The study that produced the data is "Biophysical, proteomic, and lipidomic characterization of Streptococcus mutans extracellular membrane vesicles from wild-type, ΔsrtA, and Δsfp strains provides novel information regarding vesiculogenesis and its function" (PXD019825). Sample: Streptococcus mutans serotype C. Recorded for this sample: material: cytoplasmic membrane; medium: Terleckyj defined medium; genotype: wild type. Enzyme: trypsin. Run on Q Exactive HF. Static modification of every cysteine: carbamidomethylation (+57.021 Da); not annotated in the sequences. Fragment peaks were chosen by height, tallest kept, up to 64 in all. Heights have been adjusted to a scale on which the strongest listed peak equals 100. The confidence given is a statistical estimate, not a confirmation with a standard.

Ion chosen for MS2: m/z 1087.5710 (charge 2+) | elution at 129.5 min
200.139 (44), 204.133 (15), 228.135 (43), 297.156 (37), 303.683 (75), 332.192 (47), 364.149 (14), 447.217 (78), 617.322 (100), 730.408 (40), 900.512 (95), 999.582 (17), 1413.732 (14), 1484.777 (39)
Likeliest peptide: NISFEVADGELVGLIGLN(deam)GAGK [90%]
Modifications: deamidation on N18 | Elemental formula: C96H156N24O33 | Calculated monoisotopic mass: 2173.1267 Da | Explained intensity: 86% | Organism: Streptococcus mutans | Precursor neutral mass: 2173.127 Da | Residues the ladder does not order: N1-I2, S3-V6, A7-L11, G13-L14, G16-L17, G19-A20, G21-K22
Explained peaks: {"204.133": "y2", "332.192": "y4", "447.217": "y5", "617.322": "y7", "730.408": "y8", "900.512": "y10", "999.582": "y11", "1484.777": "y16", "228.135": "b2", "297.156": "b3-H2O", "200.139": "a2", "364.149": "internal-SFE"}